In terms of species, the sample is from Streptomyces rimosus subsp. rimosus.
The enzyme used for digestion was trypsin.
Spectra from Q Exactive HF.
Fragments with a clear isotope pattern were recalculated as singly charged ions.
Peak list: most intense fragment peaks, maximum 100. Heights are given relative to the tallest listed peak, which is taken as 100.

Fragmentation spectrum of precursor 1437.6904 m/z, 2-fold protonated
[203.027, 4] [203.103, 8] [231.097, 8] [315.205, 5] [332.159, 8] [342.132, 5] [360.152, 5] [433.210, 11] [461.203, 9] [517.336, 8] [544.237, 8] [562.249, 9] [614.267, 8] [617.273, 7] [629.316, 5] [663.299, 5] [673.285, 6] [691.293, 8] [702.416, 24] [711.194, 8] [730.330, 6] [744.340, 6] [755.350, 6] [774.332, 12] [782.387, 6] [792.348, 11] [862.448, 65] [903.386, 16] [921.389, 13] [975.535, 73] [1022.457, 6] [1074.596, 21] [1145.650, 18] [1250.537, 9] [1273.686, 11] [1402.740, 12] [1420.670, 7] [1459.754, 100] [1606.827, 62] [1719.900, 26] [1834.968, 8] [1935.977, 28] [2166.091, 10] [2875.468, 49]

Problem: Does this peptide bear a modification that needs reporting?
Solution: Yes, it carries carbamidomethylation on C19.

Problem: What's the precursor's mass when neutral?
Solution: Taking the proton mass 1.00728 off the m/z and then multiplying by 2 gives 2873.366 Da.

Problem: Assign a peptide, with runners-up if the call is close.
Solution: TTFTEETETDLFGEQAVLC(+57.02)GGASALVK (0.99)

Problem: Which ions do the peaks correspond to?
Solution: b2 at 203.103, int(TE) at 231.097, b3-H2O at 332.159, b4-H2O at 433.210, y5 at 517.336, b5-H2O at 562.249, b6-H2O at 691.293, y8 at 702.416, b7-H2O at 792.348, y9 at 862.448, b8-H2O at 921.389, y10 at 975.535, y11 at 1074.596, y12 at 1145.650, b11-H2O at 1250.537, y13 at 1273.686, y14 at 1402.740, y15 at 1459.754, y16 at 1606.827, y17 at 1719.900, y18 at 1834.968, y19 at 1935.977, y21 at 2166.091

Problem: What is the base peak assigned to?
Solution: At m/z 1459.754: y15, corresponding to the last 15 residues (GEQAVLCGGASALVK), charge 1+.

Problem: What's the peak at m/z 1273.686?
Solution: At m/z 1273.686 the ion is y13, which denotes the last 13 residues (QAVLCGGASALVK), charge 1+.

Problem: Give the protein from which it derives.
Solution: Ketol-acid reductoisomerase (NADP(+)) (ilvC, A0ABY3YYL1), residues 182 to 208.